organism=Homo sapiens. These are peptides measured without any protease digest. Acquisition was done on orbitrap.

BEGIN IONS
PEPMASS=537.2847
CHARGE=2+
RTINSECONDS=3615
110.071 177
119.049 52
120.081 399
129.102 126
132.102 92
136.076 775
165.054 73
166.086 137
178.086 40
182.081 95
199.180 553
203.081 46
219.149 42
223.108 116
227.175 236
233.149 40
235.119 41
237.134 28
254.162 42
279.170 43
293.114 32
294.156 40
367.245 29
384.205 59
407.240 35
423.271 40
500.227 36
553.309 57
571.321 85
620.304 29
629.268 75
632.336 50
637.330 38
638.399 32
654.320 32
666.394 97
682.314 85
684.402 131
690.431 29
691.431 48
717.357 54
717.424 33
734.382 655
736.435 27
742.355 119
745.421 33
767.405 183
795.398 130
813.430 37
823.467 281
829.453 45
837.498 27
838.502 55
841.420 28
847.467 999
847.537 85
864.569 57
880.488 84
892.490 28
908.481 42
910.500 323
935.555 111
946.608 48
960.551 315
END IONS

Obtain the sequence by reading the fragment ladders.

Precursor (2+) at m/z 537.2847: neutral mass 1072.555 Da.

Take water plus a proton (19.018) as the start and read the y series from the C-terminus:
y1 166.086: +147.068 = F
y2 279.170: +113.084 = L/I
y 736.435: +457.265 = an unassigned stretch
y 823.467: +87.032 = S
y 910.500: +87.033 = S
From: last y ion; to: whole peptide (MH+); difference: 163.06 = Y

The b ladder begins at 1.007 (a proton) and is read from the N-terminus:
b 682.314: +681.307 = an unassigned stretch
b 795.398: +113.084 = L/I
b 908.481: +113.083 = L/I
MH+ - H2O - last b ion: 147.07 = F

b 682.314 plus y 736.435 differs from the neutral mass plus two protons by 344.18 = an unassigned stretch

Sequence with mass gaps: YSS[344.18 Da]LLF. L = Leu or Ile.

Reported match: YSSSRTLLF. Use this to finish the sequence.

344.18: SRT, 344.181 by calculation
Its calculated mass is 1072.555 Da, and the precursor gives 1072.555.

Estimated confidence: secure, 99%
Fragment ions: 120.081 is immonium F; 136.076 is immonium Y; 166.086 is y1; 223.108 is a2; 279.170 is y2; 654.320 is a6; 682.314 is b6; 736.435 is y6; 767.405 is a7; 795.398 is b7; 823.467 is y7; 880.488 is a8; 892.490 is y8-18; 908.481 is b8; 910.500 is y8